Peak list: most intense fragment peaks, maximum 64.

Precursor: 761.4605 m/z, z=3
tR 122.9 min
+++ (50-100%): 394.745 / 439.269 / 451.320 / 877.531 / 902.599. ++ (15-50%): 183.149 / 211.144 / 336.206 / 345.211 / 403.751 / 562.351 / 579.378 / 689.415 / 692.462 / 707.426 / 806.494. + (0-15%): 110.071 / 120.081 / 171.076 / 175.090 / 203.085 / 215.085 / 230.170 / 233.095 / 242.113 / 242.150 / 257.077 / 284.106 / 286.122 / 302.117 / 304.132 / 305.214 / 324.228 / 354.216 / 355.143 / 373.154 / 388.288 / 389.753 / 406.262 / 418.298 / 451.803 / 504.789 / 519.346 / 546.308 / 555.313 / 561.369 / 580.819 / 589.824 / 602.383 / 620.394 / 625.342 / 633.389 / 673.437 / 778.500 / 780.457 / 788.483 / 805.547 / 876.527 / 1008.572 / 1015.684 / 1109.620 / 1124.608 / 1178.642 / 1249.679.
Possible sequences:
1. [+304.2071]-TITSVAMTSALPIIQK[+304.2071] - 99%
Mods: a TMTpro tag on the N-terminus and a TMTpro tag on K16; Elemental formula: C90[13C]14H182N20[15N]4O29S; Mass error: +0.9 ppm; Cleavages seen: 14 of 15; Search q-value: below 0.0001; Organism: Homo sapiens; Neutral mass: 2281.360 Da; Order taken from the database: S9-A10
Peak identities:
877.531 b6
902.599 y5
451.320 y1
707.426 b4
806.494 b5
579.378 y2
692.462 y3
183.149 LP-CO internal
689.415 b4-H2O
211.144 LP internal
562.351 y2-NH3
788.483 y12++
620.394 b3
519.346 b2
1008.572 b7
305.214 whole tag
406.262 b1
451.803 y5++
324.228 LPI internal
286.122 AMT-H2O internal
805.547 y4
1249.679 b10-H2O
778.500 a5
233.095 MT internal
561.369 y2-H2O
203.085 AM internal
215.085 MT-H2O internal
175.090 AM-CO internal
1178.642 b9-H2O
1109.620 b8
304.132 AMT internal
1015.684 y6
242.150 IQ internal
602.383 b3-H2O

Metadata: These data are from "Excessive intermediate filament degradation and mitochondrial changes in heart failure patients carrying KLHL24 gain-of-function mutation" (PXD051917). Sample organism: Homo sapiens. The protein sample was treated with trypsin for digestion. Recorded with HCD fragmentation (instrument: Orbitrap Exploris 480).